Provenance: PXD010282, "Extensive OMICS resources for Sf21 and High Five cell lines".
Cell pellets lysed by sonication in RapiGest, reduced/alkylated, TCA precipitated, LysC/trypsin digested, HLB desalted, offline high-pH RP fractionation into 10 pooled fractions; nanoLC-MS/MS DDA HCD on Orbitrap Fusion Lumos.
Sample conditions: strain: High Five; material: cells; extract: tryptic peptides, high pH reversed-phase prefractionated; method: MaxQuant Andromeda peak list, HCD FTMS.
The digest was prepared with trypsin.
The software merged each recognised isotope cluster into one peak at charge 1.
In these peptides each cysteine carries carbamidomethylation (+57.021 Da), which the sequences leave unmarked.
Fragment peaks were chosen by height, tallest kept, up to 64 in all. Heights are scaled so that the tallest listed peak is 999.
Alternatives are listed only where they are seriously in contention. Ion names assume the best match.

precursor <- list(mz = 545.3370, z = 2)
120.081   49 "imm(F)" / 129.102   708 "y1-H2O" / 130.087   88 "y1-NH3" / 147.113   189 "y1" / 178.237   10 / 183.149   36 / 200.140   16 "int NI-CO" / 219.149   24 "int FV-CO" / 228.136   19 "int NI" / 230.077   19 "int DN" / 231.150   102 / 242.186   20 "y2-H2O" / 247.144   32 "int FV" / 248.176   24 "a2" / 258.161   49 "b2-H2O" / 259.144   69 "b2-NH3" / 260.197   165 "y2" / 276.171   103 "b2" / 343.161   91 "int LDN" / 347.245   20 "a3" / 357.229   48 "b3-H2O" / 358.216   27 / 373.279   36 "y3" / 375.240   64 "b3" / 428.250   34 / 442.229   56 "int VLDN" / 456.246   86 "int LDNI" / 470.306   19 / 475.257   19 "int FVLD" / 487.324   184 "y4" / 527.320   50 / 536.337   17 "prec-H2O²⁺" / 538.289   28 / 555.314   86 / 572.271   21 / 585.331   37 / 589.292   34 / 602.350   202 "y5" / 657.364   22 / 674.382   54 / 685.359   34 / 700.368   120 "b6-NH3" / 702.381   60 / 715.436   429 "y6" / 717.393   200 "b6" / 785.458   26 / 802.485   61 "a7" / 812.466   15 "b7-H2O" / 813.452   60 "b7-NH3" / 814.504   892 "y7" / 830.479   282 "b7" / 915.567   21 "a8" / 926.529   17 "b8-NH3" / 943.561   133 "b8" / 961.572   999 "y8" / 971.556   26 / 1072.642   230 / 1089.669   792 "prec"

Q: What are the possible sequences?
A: KFVLDNILK
Assignment confidence: 99%

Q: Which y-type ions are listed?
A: y1, y2, y3, y4, y5, y6, y7 and y8.

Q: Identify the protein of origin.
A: RNA helicase (LOC113495046, A0A7E5VM76, Trichoplusia ni), residues 191 to 199.

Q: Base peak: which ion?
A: m/z 961.572 is identified as y8, representing the last 8 residues (FVLDNILK), charge 1+.

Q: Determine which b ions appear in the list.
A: b2, b3, b6, b7 and b8.